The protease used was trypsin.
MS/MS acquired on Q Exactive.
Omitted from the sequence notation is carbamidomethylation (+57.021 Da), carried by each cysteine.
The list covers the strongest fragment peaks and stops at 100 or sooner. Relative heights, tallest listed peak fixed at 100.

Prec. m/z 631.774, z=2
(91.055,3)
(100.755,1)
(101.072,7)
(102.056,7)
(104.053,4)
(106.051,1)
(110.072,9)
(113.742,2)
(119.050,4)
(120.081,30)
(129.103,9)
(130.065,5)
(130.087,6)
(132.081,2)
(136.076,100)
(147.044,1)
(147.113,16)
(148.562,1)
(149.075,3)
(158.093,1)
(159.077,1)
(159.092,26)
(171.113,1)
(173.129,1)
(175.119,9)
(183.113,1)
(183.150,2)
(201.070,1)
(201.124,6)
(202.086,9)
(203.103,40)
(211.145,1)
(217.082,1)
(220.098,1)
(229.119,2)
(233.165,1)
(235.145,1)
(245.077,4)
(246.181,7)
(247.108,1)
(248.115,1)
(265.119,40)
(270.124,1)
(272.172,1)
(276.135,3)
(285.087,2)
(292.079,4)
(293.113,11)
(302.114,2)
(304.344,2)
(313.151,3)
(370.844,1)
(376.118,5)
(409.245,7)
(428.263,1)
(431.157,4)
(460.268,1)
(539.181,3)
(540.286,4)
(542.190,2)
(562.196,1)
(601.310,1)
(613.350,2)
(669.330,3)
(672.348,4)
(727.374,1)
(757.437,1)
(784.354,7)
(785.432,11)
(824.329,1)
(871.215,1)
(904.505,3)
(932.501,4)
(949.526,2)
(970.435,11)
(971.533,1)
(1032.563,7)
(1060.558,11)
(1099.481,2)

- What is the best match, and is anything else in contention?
  YEWDEMYVK (secure)

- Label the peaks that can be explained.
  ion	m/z
y1	147.11
y2	246.18
y3	409.25
y4	540.29
y5	669.33
y6	784.35
y7	970.44
y8	1099.48
b2	293.11
y1-H2O	129.10
y1-NH3	130.09
a2	265.12
int DE-CO	217.08
int DE	245.08
int WD	302.11
int DEM	376.12
int EWD	431.16
int DEMY	539.18
int WDEM	562.20
imm. E	102.06
imm. M	104.05
imm. Y	136.08
imm. W	159.09

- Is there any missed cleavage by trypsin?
  The peptide contains none.

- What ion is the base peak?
  Identity of m/z 136.076: imm. Y - the immonium ion of tyrosine.

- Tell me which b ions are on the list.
  b2.